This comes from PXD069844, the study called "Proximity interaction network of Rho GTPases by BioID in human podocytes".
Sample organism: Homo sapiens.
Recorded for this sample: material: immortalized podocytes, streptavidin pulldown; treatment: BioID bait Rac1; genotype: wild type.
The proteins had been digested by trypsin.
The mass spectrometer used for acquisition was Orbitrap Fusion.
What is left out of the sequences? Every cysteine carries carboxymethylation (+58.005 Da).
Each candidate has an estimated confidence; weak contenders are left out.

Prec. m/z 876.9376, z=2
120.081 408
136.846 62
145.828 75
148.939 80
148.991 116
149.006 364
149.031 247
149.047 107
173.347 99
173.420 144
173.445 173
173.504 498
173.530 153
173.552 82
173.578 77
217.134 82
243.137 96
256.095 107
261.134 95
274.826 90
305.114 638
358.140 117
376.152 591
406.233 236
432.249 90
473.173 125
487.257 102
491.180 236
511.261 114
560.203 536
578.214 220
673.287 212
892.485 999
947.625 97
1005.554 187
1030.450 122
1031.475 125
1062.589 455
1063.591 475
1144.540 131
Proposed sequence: [Formyl]-EFADSLGIPFLETSAK
Est. probability: 90%
Formula: C80H121N17O27
Theoretical neutral mass: 1751.8618 Da
Precursor mass error: -0.6 ppm
Intensity explained: 63%
Neutral mass: 1751.861 Da
Stretches of unproven order: E1-F2, P9-E12, T13-K16
Marked peaks:
120.08  immonium F
243.14  internal LE
305.11  b2
358.14  b3-H2O
376.15  b3
406.23  y4
473.17  b4-H2O
487.26  internal PFLE
491.18  b4
560.20  b5-H2O
578.21  b5
673.29  b6-H2O
892.49  y8
1005.55  y9
1062.59  y10
1063.59  y10+i